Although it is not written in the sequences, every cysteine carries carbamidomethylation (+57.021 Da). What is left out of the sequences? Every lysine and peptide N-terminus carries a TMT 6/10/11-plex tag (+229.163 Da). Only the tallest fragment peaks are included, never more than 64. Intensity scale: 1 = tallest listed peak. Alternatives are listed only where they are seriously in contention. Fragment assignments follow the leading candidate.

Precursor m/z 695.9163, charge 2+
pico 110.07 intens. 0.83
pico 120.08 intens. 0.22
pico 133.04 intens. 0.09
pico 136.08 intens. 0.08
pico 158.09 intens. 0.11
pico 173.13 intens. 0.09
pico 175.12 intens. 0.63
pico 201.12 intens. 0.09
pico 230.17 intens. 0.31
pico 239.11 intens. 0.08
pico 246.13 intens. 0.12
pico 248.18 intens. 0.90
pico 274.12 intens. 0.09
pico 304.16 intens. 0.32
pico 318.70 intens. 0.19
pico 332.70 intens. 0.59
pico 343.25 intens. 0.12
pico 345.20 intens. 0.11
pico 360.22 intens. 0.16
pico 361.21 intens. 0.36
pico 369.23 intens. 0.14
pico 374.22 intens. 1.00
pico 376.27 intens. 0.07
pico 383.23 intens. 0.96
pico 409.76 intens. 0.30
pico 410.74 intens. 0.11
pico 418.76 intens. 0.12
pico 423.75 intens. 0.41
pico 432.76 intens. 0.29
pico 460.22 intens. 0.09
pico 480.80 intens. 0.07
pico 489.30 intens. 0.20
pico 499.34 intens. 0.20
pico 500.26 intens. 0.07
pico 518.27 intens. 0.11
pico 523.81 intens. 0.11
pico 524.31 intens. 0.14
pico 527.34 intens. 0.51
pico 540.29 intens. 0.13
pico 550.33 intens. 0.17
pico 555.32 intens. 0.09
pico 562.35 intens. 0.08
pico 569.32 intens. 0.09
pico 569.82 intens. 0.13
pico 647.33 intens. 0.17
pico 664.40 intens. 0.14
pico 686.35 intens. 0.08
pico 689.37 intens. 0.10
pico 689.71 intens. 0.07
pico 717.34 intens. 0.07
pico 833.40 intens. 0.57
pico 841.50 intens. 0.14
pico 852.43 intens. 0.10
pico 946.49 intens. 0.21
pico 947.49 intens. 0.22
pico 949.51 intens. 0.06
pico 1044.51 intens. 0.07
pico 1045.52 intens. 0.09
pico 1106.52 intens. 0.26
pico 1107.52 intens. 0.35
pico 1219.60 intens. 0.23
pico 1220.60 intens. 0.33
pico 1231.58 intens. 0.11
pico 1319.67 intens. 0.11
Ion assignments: y1 (175.12), y4 (550.33), y9 (949.51), b1 (343.25), b3 (499.34), b7 (841.50), y1-NH3 (158.09), immonium Y (136.08), intact tag (230.17)
Rank 1: LVGGAVDYLVR
Conf.: 90%
Share of listed intensity explained: 13%
Bond coverage: 5 of 10
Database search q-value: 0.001
Taxon: Oceanidesulfovibrio marinus
Measured neutral mass: 1389.818 Da

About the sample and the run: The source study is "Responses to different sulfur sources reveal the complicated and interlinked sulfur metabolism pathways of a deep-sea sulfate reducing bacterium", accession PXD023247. Source species: Oceanidesulfovibrio marinus. Recorded for this sample: run type: fraction series; strain: CS1; material: cells. Cleavage enzyme: trypsin. Which instrument and fragmentation? Q Exactive Plus and HCD.